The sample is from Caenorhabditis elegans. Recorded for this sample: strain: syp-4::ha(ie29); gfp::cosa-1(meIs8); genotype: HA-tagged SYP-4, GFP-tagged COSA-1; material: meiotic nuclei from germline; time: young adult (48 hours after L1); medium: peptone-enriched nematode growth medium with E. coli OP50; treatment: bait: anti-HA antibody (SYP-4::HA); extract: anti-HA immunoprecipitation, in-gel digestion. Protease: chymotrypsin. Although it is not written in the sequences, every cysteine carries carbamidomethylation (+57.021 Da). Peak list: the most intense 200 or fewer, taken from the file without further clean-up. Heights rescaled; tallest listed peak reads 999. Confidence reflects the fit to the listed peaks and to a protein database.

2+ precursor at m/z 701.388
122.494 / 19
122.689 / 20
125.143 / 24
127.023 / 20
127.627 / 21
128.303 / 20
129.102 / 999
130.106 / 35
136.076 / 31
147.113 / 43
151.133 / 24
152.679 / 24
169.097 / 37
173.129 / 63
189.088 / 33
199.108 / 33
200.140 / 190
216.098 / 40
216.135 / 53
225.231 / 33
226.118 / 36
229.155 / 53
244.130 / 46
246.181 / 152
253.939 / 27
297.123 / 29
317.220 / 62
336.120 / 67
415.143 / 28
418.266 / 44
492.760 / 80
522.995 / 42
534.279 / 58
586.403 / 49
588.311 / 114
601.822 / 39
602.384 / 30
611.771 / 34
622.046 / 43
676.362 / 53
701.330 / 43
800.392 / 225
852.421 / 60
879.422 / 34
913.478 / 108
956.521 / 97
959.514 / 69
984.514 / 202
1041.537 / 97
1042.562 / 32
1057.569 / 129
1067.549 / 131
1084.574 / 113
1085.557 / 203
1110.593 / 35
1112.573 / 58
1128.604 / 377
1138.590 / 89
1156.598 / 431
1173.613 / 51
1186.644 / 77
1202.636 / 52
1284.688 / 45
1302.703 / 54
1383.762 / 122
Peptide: SKSERPDLATAKV
Reliability: secure
PTMs: none
Theoretical neutral mass: 1400.7623 Da
Share of listed intensity explained: 50%
Cleavages seen: 8 of 12
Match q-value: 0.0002
Specificity: one end was not made by the enzyme
Residues whose order the peaks leave open: S1-K2, S3-R5, P6-D7
Annotation:
1156.598 → b11
1128.604 → a11
800.392 → b7
1085.557 → b10
984.514 → b9
246.181 → y2
1067.549 → b10-H2O
1057.569 → a10
588.311 → b5
913.478 → b8
956.521 → a9
1138.590 → b11-H2O
492.760 → b9++
1186.644 → y11
317.220 → y3
534.279 → b10-H2O++
229.155 → y2-NH3
216.135 → b2
244.130 → int ATA
1284.688 → b12
418.266 → y4
226.118 → int ATA-H2O
199.108 → b2-NH3
602.384 → y6